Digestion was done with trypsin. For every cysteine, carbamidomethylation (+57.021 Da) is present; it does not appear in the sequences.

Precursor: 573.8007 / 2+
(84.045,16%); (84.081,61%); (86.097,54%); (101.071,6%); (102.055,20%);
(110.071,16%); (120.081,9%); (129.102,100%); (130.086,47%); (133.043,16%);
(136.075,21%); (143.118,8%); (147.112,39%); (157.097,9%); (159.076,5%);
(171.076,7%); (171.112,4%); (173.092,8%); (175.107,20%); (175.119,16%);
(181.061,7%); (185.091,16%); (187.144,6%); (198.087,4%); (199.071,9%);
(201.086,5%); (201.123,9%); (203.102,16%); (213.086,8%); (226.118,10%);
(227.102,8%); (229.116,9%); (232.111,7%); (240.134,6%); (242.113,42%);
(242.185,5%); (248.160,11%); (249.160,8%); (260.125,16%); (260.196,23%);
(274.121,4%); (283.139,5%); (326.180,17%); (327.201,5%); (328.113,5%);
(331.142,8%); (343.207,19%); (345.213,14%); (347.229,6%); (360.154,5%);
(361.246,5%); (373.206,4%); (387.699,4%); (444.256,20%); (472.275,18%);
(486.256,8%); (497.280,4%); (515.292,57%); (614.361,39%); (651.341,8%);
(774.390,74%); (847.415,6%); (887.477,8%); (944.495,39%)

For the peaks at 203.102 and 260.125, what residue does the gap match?
Observed difference: 57.023. Matching residue: glycine (G). Residue mass: 57.021.

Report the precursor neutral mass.
1145.587 Da, i.e. (m/z − 1.00728) × 2.

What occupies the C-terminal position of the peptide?
Arginine, symbol R.

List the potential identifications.
TTGLCVATPAR, 0.99

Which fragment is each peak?
86.10 Imm-L/I | 133.04 Imm-C(cam) | 143.12 int(GL-CO) | 159.08 int(TG) | 171.11 int(GL) | 173.09 int(AT) | 175.11 a2 | 175.12 y1 | 185.09 b2-H2O | 203.10 b2 | 242.11 b3-H2O | 260.13 b3 | 274.12 int(LC) | 326.18 y3-NH3 | 331.14 int(GLC) | 343.21 y3 | 345.21 a4 | 373.21 b4 | 387.70 y7 2+ | 444.26 y4 | 497.28 y5-H2O | 515.29 y5 | 614.36 y6 | 774.39 y7 | 887.48 y8 | 944.50 y9

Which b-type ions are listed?
b2, b3 and b4.

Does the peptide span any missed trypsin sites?
Missed sites: 0.

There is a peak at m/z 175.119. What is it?
The annotation at m/z 175.119 is y1, which stands for the last residue (R), charge 1+.